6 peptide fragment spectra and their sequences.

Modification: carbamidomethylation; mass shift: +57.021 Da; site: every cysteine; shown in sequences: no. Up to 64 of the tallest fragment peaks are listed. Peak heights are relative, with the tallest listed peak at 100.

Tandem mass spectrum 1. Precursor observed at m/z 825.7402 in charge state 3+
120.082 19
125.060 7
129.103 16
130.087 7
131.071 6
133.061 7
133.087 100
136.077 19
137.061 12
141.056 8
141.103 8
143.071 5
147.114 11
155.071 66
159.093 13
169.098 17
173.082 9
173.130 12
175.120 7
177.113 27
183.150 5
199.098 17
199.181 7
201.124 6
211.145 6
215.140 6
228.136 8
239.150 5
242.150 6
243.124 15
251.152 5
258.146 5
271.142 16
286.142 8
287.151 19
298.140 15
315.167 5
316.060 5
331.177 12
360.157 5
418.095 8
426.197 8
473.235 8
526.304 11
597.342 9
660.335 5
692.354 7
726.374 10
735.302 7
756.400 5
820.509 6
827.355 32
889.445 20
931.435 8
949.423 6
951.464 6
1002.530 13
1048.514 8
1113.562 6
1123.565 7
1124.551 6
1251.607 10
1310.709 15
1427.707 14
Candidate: IPFDLM(ox)DTVPAEQLYEAHLEK (99%)
Measured neutral mass: 2474.199 Da
Matched peaks: 889.445 [y7], 120.082 [imm F], 136.077 [imm Y], 129.103 [y1-H2O], 298.140 [int. PAE], 1427.707 [y12], 1002.530 [y8], 147.114 [y1], 526.304 [y4], 726.374 [y6], 597.342 [y5], 931.435 [b8-H2O], 1048.514 [b9], 426.197 [int. PAEQ], 473.235 [b4], 130.087 [y1-NH3], 735.302 [int. PFDLM(ox)D], 1113.562 [y9-NH3], 211.145 [b2], 949.423 [b8], 360.157 [int. PFD], 258.146 [y2-H2O], 183.150 [a2]

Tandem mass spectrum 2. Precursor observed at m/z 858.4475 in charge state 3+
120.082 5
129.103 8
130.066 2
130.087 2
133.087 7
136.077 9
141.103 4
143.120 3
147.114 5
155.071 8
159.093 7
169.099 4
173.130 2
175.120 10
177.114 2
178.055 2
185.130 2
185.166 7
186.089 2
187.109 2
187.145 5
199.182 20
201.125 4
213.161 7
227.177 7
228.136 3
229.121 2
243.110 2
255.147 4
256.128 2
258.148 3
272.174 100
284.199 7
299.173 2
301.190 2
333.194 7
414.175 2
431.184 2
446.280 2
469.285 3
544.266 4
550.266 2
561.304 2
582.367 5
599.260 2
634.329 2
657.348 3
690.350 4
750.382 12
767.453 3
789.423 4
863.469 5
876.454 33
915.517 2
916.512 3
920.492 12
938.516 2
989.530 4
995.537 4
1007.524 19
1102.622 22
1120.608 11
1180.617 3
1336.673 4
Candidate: VLAAGGLGQGGGGGQSSVLSGISLYDPR (99%)
Measured neutral mass: 2572.321 Da
Matched peaks: 272.174 [y2], 1007.524 [y9], 750.382 [y6], 920.492 [y8], 1120.608 [y10], 175.120 [y1], 136.077 [imm Y], 213.161 [b2], 284.199 [b3], 185.166 [a2], 863.469 [y7], 582.367 [b7], 201.125 [int. LS], 995.537 [b13], 255.147 [y2-NH3], 169.099 [int. SV-H2O], 1336.673 [b17-H2O], 228.136 [int. GGL], 258.148 [int. LSG], 469.285 [b6], 767.453 [b9], 1180.617 [b15], 186.089 [int. GQ], 299.173 [int. LGQ], 187.109 [int. SV], 185.130 [int. LA], 550.266 [y4], 938.516 [b12], 243.110 [int. GQG], 173.130 [int. LS-CO]

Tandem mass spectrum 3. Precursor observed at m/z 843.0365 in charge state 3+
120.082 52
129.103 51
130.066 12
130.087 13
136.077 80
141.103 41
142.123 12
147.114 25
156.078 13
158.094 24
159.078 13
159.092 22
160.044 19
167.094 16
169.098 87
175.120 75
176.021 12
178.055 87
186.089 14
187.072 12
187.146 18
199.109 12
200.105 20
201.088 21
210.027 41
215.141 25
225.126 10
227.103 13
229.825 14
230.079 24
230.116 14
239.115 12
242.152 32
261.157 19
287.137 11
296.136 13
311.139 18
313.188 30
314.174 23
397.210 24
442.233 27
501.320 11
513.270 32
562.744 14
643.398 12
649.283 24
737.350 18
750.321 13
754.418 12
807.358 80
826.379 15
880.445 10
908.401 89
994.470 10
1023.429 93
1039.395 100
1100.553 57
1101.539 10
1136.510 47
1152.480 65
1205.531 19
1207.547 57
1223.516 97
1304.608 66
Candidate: DNGEFSHHDLAPALDTGTTEEDR (99%)
Measured neutral mass: 2526.088 Da
Matched peaks: 1039.395 [b9], 1223.516 [b11], 1023.429 [y9], 908.401 [y8], 169.098 [int. AP], 807.358 [y7], 175.120 [y1], 1304.608 [y12], 1152.480 [b10], 1207.547 [y11], 120.082 [imm F], 1136.510 [y10], 141.103 [int. AP-CO], 397.210 [int. DLAP], 158.094 [y1-NH3], 649.283 [y5], 230.079 [b2], 159.078 [int. TG], 187.072 [int. GE]

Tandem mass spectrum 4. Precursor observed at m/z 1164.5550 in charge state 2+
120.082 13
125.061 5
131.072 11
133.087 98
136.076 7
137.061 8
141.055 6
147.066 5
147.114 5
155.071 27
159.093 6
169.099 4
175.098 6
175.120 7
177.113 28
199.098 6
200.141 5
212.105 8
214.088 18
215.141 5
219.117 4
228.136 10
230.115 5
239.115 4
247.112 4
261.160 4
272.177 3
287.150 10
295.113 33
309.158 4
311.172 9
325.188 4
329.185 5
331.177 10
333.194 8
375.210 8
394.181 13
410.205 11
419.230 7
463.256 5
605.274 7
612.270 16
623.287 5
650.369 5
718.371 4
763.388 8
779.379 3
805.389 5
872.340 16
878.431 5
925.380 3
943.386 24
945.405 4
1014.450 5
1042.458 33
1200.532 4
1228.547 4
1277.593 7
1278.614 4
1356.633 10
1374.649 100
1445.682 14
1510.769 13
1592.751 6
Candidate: FM(ox)VQTIFAPPNTSDMEAVWK (99%)
Measured neutral mass: 2327.095 Da
Matched peaks: 1374.649 [y12], 295.113 [b2], 612.270 [int. PPNTSD], 1445.682 [y13], 394.181 [b3], 120.082 [imm F], 410.205 [int. PPNT], 1356.633 [y12-H2O], 311.172 [int. VQT-H2O], 763.388 [y6], 333.194 [y2], 1277.593 [y11], 605.274 [b5-H2O], 159.093 [imm W], 1592.751 [y14], 329.185 [int. VQT], 623.287 [b5], 147.114 [y1], 309.158 [int. PPN], 718.371 [b6-H2O]

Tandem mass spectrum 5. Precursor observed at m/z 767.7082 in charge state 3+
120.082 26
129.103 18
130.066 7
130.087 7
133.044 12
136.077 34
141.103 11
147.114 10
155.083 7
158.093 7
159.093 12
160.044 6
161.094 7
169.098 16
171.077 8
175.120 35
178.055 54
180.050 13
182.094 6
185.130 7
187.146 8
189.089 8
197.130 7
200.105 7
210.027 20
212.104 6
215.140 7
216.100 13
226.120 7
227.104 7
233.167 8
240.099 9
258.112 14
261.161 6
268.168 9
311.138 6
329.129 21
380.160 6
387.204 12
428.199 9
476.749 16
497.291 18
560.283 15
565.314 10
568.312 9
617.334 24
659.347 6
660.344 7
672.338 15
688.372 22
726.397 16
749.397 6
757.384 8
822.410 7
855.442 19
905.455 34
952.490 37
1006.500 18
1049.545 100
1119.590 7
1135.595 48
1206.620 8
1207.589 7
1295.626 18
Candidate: LGGEAGAAGVGDEPAPPEGTAPGPAR (90%)
Measured neutral mass: 2300.103 Da
Matched peaks: 1049.545 [y11], 952.490 [y10], 175.120 [y1], 855.442 [y9], 497.291 [y5], 726.397 [y8], 476.749 [y10(2+)], 258.112 [int. GEA], 240.099 [int. GEA-H2O], 226.120 [int. APG], 822.410 [b11-H2O], 200.105 [int. AGA], 158.093 [y1-NH3]

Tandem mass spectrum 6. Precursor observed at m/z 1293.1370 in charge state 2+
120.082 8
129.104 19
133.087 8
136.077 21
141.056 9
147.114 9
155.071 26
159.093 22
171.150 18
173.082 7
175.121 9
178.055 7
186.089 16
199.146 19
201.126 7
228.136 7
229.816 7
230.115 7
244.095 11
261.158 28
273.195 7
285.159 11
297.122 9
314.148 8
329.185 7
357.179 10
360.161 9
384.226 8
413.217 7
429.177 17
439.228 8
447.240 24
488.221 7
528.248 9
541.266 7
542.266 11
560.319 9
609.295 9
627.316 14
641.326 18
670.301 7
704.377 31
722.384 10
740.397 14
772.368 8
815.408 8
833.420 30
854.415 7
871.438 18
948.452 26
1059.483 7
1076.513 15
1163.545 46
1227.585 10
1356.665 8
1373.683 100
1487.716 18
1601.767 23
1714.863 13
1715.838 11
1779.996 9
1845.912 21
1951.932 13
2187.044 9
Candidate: VVGQQDLMINNPLSQDEGSLWNK (99%)
Measured neutral mass: 2584.259 Da
Matched peaks: 1373.683 [y12], 1163.545 [y10], 704.377 [y6], 833.420 [y7], 261.158 [y2], 948.452 [y8], 447.240 [y3], 1601.767 [y14], 159.093 [imm W], 1845.912 [y16], 129.104 [y1-H2O], 199.146 [b2], 171.150 [a2], 1487.716 [y13], 871.438 [b8], 429.177 [int. GQQD], 186.089 [int. GQ], 1076.513 [y9], 740.397 [b7], 627.316 [b6], 1714.863 [y15], 244.095 [int. QD], 285.159 [int. VGQ], 357.179 [int. QDL], 722.384 [b7-H2O], 147.114 [y1], 360.161 [int. DLM], 560.319 [y4], 314.148 [int. GQQ], 815.408 [y7-H2O], 384.226 [b4], 1356.665 [y12-NH3], 541.266 [int. PLSQD], 228.136 [int. IN], 1059.483 [y9-NH3], 413.217 [int. VGQQ], 488.221 [int. QDLM], 201.126 [int. LS], 329.185 [int. LSQ], 854.415 [b8-NH3]

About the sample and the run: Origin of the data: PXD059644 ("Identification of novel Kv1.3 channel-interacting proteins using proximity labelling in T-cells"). The sample was obtained from Homo sapiens. Proximity-labelling proteomics to find proteins interacting with the Kv1.3 potassium channel in Jurkat T cells. TurboID was fused to the N or C terminus of Kv1.3, or to a C-terminal fusion lacking the PDZ-binding motif, and stably expressed. Biotinylated proteins (streptavidin pull-down) and whole-cell proteomes were compared with untransduced control cells (n=3 per group). The peptides come from proteins digested with trypsin. Acquisition instrument: Q Exactive. Fragments with a clear isotope pattern were recalculated as singly charged ions.